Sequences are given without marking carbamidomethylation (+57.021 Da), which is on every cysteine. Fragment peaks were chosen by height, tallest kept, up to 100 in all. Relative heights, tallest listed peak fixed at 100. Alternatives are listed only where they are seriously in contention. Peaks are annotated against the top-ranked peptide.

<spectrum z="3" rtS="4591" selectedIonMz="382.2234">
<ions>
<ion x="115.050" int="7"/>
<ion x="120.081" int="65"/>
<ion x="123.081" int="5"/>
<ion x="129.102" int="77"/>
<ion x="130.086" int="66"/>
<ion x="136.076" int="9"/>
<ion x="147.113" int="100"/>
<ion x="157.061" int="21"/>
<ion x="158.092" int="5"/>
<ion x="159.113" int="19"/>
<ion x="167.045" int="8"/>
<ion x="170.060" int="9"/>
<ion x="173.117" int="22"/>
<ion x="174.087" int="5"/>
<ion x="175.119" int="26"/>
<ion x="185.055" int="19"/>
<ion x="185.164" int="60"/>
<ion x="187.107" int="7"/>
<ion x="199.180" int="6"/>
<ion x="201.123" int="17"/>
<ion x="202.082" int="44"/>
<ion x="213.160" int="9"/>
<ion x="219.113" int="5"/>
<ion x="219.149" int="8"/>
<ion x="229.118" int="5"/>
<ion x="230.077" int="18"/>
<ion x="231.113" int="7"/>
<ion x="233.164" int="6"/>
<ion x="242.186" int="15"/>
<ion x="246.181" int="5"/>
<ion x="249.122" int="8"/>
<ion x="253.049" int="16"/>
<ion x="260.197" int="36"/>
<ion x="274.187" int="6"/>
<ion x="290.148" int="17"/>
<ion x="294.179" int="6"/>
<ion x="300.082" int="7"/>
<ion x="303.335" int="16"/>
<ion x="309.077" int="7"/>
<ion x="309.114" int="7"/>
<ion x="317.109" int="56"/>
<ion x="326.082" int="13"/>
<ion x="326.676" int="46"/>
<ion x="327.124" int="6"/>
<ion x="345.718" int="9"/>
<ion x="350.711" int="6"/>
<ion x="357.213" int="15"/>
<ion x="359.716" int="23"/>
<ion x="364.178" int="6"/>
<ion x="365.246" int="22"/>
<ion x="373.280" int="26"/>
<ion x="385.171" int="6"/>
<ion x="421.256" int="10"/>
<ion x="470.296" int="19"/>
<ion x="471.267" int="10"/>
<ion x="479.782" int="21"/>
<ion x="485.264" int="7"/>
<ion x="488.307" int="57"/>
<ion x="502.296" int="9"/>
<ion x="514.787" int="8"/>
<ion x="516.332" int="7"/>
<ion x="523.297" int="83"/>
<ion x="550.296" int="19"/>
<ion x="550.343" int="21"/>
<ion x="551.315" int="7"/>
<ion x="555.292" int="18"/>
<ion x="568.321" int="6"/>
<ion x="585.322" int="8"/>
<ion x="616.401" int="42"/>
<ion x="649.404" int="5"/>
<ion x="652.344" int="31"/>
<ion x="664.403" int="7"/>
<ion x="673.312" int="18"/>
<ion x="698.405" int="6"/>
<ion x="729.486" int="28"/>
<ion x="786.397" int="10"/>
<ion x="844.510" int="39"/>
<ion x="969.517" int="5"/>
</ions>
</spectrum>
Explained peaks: y1-H2O at 129.102, y1-NH3 at 130.086, y1 at 147.113, a2 at 159.113, b2 at 187.107, y2-H2O at 242.186, y2 at 260.197, internal SND at 317.109, internal DLK at 357.213, y6(2+) at 365.246, y3 at 373.280, y4-H2O at 470.296, y8-NH3(2+) at 471.267, y8(2+) at 479.782, y4 at 488.307, y9-NH3(2+) at 514.787, y9(2+) at 523.297, y5 at 616.401, y6 at 729.486, y7 at 844.510
Leading candidate: VSNDLKDLLK
Estimated confidence: near certain, 99%
Modifications: none | Monoisotopic mass: 1143.6499 Da | Intensity explained: 48% | Backbone bonds with an ion: 9 of 9 | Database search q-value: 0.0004 | Precursor neutral mass: 1143.648 Da

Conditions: Enzyme used for proteolysis: trypsin. Tandem mass spectra were obtained on Q Exactive HF.